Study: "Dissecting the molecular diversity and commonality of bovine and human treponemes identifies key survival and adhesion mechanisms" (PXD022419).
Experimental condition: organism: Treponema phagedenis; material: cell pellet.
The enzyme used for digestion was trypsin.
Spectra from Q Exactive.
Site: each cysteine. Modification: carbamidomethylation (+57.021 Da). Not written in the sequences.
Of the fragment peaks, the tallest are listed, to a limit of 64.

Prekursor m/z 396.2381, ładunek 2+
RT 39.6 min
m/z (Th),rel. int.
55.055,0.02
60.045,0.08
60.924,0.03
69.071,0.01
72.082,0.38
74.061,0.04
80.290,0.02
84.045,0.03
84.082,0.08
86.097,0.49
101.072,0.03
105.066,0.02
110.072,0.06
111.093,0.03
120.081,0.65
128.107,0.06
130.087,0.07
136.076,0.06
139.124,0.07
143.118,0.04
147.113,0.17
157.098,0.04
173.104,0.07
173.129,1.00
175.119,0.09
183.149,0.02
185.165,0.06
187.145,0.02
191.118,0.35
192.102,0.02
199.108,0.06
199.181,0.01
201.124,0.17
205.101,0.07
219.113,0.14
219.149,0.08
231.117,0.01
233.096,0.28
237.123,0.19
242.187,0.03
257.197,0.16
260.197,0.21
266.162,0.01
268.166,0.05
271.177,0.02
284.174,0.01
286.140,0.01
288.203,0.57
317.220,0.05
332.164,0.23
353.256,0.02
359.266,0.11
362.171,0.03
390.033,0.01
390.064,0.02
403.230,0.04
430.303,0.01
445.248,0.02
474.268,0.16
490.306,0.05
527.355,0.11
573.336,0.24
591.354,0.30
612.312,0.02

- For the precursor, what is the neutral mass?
  Mass (neutral) 790.462 Da, computed as (m/z − 1.00728) × 2.

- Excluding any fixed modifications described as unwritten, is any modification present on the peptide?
  None to report.

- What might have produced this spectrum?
  SITMVLK (near certain)

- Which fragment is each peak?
  a1 at 60.045, imm. V at 72.082, imm. T at 74.061, imm. K-NH3 at 84.082, imm. L/I at 86.097, y1-NH3 at 130.087, y1 at 147.113, a2 at 173.129, b2 at 201.124, internal TM-CO at 205.101, internal MV at 231.117, internal TM at 233.096, y2-H2O at 242.187, y2 at 260.197, internal TMV at 332.164, y3 at 359.266, internal ITMV at 445.248, y4 at 490.306, y5 at 591.354

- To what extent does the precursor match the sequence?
  Using the theoretical m/z of 396.2384, one obtains an error of -0.8 ppm.

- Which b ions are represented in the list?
  b2.